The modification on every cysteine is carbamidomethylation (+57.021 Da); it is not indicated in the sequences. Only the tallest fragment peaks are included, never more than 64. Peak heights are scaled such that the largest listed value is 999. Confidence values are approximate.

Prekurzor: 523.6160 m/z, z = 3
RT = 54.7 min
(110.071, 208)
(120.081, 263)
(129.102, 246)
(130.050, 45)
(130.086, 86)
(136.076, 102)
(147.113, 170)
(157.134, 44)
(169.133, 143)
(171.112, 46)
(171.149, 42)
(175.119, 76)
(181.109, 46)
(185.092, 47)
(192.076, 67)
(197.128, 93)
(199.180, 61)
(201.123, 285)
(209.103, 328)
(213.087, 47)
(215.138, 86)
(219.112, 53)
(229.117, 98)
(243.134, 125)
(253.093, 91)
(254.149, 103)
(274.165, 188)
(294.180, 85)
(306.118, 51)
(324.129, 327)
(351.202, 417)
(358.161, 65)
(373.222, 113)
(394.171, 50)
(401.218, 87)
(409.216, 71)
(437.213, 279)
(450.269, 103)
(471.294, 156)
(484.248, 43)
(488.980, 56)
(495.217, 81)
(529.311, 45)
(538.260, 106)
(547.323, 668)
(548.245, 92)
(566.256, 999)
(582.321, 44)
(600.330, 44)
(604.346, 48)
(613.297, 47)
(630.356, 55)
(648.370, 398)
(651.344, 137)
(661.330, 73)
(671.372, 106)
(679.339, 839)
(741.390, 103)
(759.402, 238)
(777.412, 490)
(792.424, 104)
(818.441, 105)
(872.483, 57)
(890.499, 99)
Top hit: AHDLEIIETPVGFK
Estimated probability: 99%
Next best: none close
Modifications: none
Chemical formula: C72H113N17O22
Theoretical neutral mass: 1567.8246 Da
Share of listed intensity explained: 81%
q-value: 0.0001
Residues the ladder does not order: A1-H2
Fragment annotation: b5+ 566.256; b6+ 679.339; y5+ 547.323; y7+ 777.412; y3+ 351.202; y6+ 648.370; b2+ 209.103; b3+ 324.129; b4+ 437.213; immonium F 120.081; y1-H2O+ 129.102; y7-H2O+ 759.402; immonium H 110.071; y5++ 274.165; y1+ 147.113; int. PV-CO 169.133; a6+ 651.344; int. LE 243.134; a5+ 538.260; b7+ 792.424; int. PVG 254.149; y4+ 450.269; y8+ 890.499; int. PV 197.128; b5-H2O+ 548.245; int. HD 253.093; int. PVGF 401.218; int. LE-CO 215.138; y1-NH3+ 130.086; y2+ 294.180; int. HDLE 495.217; b6-H2O+ 661.330; a4+ 409.216; int. DLE 358.161; y8-H2O+ 872.483; y6-H2O+ 630.356; b4++ 219.112; b3-H2O+ 306.118; a2+ 181.109
Another precursor seems to contribute: DLFAEPNLK/2 at m/z 523.78, with b2+ 229.117; y4+ 471.294; y5+ 600.330; y6+ 671.372; y7+ 818.441

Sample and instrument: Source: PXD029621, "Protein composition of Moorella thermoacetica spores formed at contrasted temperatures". Sample from Moorella thermoacetica ATCC 39073. Recorded for this sample: strain: ATCC 39073; material: spores; treatment: sporulation at 55 °C; medium: meat liver agar; extract: total spore protein extract. The proteins had been digested by trypsin. Recorded with HCD fragmentation (instrument: Exactive Plus).